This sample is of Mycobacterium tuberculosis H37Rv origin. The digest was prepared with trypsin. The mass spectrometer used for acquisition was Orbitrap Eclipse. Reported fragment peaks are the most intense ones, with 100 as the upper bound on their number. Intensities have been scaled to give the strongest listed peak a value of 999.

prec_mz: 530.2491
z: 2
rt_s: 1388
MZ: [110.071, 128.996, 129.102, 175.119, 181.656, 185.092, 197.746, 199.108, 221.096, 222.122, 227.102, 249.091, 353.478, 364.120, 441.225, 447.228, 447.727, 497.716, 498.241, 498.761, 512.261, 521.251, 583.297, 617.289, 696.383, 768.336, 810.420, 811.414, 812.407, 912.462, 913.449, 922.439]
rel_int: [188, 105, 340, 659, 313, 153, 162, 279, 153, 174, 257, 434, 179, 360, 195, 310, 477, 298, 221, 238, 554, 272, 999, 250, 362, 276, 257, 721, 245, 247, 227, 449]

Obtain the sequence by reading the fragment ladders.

The 2+ precursor ion, m/z 530.2491, has neutral mass 1058.484 Da.

y ions in order from the C-terminus, measured from water plus a proton (19.018):
y1 175.119: +156.101 = R
y3 441.225: +266.106 = a gap, perhaps E + H
y4 512.261: +71.036 = A
y5 583.297: +71.036 = A
y6 696.383: +113.086 = L/I
y7 811.414: +115.031 = D
y8 912.462: +101.048 = T
Subtract the last y ion from the whole peptide (MH+): 147.03 = M(+15.99)

b-ion ladder, read starting at the N-terminus, from a single proton (1.007):
b2 249.091: +248.084 = a gap, perhaps M(+15.99) + T
b3 364.120: +115.029 = D

Reading, N- to C-terminus: M[+15.9949]TDLAA(266.106 Da)R (unresolved stretches are given as masses). L is written for L/I.

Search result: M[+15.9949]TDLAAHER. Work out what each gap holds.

266.106 = HE (calculated 266.102)
Peptide mass: 1058.481 Da (calculated).

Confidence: 99%
Fragment matches: 583.297: y5, 811.414: y7, 175.119: y1, 512.261: y4, 447.727: y8-H2O++, 249.091: b2, 696.383: y6, 364.120: b3, 521.251: p-H2O++, 912.462: y8, 441.225: y3, 110.071: immonium H, 185.092: b2-CH4SO, 221.096: a2